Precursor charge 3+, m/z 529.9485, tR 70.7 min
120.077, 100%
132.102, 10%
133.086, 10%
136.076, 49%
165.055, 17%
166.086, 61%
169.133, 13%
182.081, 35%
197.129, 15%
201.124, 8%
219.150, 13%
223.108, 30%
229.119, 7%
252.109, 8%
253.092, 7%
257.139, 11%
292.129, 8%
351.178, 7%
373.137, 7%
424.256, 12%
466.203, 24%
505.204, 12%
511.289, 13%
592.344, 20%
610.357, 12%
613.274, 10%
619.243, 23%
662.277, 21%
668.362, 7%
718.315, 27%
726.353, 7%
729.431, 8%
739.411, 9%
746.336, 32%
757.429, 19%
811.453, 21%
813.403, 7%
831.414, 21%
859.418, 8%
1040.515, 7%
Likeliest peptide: VPVGGLSFLVNHDFS
Confidence in the match: 99%
Molecular formula: C74H110N18O21; Calculated monoisotopic mass: 1586.8093 Da; Precursor error: +9.0 ppm; Matched intensity: 34%; Bond coverage: 7 of 14; Measured neutral mass: 1586.824 Da
Ion assignments: 505.204: y4+ | 619.243: y5+ +N | 718.315: y6+ +V | 831.414: y7+ +L | 197.129: b2+ +VP | 610.357: b7+ | 757.429: b8+ +F | 668.362: b13++ | 813.403: y7-H2O+ | 592.344: b7-H2O+ | 739.411: b8-H2O+ | 169.133: a2+ | 729.431: a8+ | 351.178: int VNH | 424.256: int PVGGL | 466.203: int VNHD | 511.289: int PVGGLS

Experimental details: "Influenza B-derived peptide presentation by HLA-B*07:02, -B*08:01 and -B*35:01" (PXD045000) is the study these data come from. Species sampled: Homo sapiens. Conditions of this sample: strain: C1R.B*35:01; material: B-lymphoblastoid cells; genotype: transfected with HLA-B*35:01; treatment: uninfected; extract: HLA class I peptides immunopurified with W6/32 antibody; fraction: pool 1. Digestion protocol: none (no protease). Measurements were performed with Q Exactive as the instrument.